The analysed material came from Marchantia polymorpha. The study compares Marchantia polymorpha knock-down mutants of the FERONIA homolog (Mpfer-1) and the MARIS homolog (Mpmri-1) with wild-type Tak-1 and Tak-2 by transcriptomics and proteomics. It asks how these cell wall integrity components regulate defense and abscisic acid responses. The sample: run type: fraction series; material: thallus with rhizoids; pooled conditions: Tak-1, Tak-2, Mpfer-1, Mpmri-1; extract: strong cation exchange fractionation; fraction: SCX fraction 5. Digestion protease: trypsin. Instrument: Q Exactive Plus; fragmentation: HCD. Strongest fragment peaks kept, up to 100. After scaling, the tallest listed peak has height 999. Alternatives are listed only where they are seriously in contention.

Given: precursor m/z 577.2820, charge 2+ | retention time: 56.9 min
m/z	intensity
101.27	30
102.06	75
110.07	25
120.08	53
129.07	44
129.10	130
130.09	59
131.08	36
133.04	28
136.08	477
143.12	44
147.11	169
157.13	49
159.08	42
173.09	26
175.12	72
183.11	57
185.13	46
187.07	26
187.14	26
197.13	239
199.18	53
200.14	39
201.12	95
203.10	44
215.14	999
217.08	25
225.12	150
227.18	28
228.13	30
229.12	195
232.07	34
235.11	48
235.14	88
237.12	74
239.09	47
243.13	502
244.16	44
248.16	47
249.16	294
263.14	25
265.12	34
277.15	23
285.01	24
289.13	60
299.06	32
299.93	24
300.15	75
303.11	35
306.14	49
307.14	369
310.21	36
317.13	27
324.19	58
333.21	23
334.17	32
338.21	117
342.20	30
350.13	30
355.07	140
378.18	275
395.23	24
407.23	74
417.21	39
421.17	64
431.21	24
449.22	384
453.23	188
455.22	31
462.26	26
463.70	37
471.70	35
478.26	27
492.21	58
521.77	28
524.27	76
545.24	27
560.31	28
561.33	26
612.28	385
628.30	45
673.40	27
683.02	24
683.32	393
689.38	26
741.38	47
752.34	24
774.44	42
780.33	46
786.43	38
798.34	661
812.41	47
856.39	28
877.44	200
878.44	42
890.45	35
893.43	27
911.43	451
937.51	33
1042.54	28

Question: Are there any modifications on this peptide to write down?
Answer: Yes. Reportable: carbamidomethylation on C9.

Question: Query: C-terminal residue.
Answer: K (lysine).

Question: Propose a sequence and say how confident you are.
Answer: ELLDAYAAC[Carbamidomethyl]K
Probability: 0.99

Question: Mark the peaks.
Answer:
y1	147.11
y2	307.14
y3	378.18
y4	449.22
y5	612.28
y6	683.32
y7	798.34
y8	911.43
b2	243.13
y1-H2O	129.10
y1-NH3	130.09
y2-H2O	289.13
y7-H2O	780.33
b2-H2O	225.12
b3-H2O	338.21
b4-H2O	453.23
b5-H2O	524.27
a1	102.06
a2	215.14
DA-CO internal	159.08
DA internal	187.07
LL-CO internal	199.18
LD-CO internal	201.12
LL internal	227.18
LD internal	229.12
AC[Carbamidomethyl] internal	232.07
AY internal	235.11
LDA internal	300.15
AAC[Carbamidomethyl] internal	303.11
AYA internal	306.14
LLD internal	342.20
DAY internal	350.13
DAYA internal	421.17
imm C(cam)	133.04
imm Y	136.08